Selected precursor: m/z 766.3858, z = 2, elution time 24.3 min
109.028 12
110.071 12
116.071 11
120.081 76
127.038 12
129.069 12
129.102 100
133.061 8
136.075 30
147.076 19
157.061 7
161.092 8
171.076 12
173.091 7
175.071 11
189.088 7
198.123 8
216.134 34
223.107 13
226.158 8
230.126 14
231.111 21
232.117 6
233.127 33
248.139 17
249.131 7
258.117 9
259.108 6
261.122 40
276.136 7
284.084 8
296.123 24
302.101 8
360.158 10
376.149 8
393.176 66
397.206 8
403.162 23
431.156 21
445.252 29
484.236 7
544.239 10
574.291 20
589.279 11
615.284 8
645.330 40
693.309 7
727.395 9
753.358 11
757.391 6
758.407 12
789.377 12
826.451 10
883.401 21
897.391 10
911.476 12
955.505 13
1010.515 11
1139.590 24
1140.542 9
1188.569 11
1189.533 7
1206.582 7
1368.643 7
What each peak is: 133.06: y1; 296.12: y2; 393.18: y3; 911.48: b9; 1139.59: b11; 376.15: y3-NH3; 136.08: Y immonium
Top hit: PSPKVSDTVVEPYN
Conf.: fairly high
PTMs: none; Formula: C68H106N16O24; Calculated mass: 1530.7566 Da; Error: +0.3 ppm; Backbone bonds with an ion: 4 of 13; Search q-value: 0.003; Measured neutral mass: 1530.757 Da; Residues whose order the peaks leave open: P1-V9, V10-E11

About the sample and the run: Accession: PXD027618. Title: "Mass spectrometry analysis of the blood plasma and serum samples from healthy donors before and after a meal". The sample originates from Homo sapiens. The sample: material: blood serum; clinical group: healthy; extract: endogenous peptides (below 10 kDa ultrafiltrate, C18 desalted). Proteolytic digestion was not part of the sample preparation. The mass spectrometer used for acquisition was Q Exactive HF.